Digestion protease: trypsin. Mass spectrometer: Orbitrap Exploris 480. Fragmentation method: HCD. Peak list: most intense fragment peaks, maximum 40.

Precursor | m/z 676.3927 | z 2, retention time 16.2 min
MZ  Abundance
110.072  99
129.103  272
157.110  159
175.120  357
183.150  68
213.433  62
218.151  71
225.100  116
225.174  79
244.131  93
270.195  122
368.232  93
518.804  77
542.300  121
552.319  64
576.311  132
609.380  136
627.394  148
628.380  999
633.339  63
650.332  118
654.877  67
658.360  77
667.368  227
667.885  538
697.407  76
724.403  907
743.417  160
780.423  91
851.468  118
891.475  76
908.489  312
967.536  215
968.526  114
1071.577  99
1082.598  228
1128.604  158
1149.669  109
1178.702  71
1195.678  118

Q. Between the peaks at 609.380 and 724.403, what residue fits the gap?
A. It works out to 115.023, which fits aspartate (D) (residue mass 115.027).

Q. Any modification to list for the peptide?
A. No reportable modification.

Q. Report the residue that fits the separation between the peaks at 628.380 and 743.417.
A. The separation is 115.037, consistent with aspartate (D) at residue mass 115.027.

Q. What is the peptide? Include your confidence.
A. RIPIEDTAAPIR (0.99)

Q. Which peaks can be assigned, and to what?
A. 175.120 is y1; 628.380 is y6; 743.417 is y7; 1082.598 is y10; 1195.678 is y11; 270.195 is b2; 609.380 is b5; 724.403 is b6; 967.536 is b9; 157.110 is y1-H2O; 368.232 is y3-NH3; 968.526 is y9-NH3; 667.885 is parent-NH3 2+; 244.131 is internal TAA

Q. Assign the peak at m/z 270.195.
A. m/z 270.195 = b2; the first 2 residues (RI), charge 1+.

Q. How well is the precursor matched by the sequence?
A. Calculated m/z 676.3883 implies an error of +6.6 ppm.